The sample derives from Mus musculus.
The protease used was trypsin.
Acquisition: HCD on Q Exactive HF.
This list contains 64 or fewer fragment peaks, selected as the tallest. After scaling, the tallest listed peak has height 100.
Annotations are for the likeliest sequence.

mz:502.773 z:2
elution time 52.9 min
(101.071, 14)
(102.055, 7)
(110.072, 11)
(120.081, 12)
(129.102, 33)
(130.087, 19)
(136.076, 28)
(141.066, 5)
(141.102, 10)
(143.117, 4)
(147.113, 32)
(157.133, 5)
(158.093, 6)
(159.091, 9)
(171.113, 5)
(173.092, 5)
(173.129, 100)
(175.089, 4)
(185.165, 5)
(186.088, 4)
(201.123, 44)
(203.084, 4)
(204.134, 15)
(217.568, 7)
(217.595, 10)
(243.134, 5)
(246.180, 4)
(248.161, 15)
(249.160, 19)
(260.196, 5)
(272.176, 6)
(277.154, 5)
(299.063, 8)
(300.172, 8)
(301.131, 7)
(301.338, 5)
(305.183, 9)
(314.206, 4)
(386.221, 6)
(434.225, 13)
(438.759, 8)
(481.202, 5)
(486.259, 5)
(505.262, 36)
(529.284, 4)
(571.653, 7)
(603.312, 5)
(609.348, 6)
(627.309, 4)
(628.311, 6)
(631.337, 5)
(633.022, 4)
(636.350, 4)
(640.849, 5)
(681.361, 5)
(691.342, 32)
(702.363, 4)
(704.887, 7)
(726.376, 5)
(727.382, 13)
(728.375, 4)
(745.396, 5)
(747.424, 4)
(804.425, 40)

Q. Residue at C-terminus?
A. K, that is, lysine.

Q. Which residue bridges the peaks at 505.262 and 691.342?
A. The interval measures 186.080 and matches tryptophan (W), residue mass 186.079.

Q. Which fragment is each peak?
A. {"147.113": "y1+", "248.161": "y2+", "434.225": "y4+", "505.262": "y5+", "691.342": "y6+", "804.425": "y7+", "201.123": "b2+", "314.206": "b3+", "129.102": "y1-H2O+", "130.087": "y1-NH3+", "173.129": "a2+", "272.176": "internal-LW-CO", "300.172": "internal-LW", "102.055": "immonium E", "159.091": "immonium W"}

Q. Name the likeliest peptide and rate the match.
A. TVLWAGETK
Reliability: secure

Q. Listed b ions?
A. b2 and b3.